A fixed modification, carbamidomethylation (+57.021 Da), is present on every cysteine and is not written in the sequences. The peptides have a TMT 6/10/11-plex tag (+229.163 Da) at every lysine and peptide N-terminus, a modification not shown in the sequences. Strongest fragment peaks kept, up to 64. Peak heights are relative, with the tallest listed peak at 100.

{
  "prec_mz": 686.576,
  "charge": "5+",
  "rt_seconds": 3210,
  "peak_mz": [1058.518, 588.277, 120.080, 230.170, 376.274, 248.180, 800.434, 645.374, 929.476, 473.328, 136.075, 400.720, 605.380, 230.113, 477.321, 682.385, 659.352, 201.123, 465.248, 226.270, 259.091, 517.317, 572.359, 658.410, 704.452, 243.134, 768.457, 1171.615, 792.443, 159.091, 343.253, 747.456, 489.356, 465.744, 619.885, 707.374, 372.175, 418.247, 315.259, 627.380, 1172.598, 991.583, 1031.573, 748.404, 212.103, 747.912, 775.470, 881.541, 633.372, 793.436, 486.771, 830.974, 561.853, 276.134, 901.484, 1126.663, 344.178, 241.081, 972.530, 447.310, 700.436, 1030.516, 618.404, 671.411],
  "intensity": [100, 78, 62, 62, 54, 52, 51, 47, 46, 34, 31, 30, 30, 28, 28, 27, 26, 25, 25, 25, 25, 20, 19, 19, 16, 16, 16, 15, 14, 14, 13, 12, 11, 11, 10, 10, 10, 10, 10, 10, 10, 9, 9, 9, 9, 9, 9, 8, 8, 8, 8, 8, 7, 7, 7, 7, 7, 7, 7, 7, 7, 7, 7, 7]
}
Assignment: TSVQFQNFSPTVVHPGDLQTQLAVQTK (90%)
Chemical formula: C148[13C]8H248N38[15N]2O46; Backbone bonds with an ion: 8 of 26; Source protein: AP-2 complex subunit alpha-1 (AP2A1, O95782); Observed mass: 3427.844 Da; Order taken from the database: T1-S2, Q6-A23
Matched peaks: immonium F at 120.080, tag ion at 230.170, y1 at 376.274, b4 at 645.374, y3 at 605.380, y2 at 477.321, b3 at 517.317, y4 at 704.452, b5 at 792.443, b2 at 418.247

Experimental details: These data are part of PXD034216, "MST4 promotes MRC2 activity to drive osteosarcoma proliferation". Sample source (organism): Homo sapiens. Cell pellets lysed in SDT buffer, FASP trypsin digestion, TMT 6-plex labelling, high-pH reverse-phase fractionation, nanoLC C18 separation, Orbitrap data-dependent top10 HCD acquisition in positive mode. The sample: strain: SaOS-2; material: osteosarcoma cells; tmt mix: MST4 overexpression and empty vector control, three replicates each. Cleavage enzyme: trypsin. Run on Orbitrap Fusion, fragmented with HCD.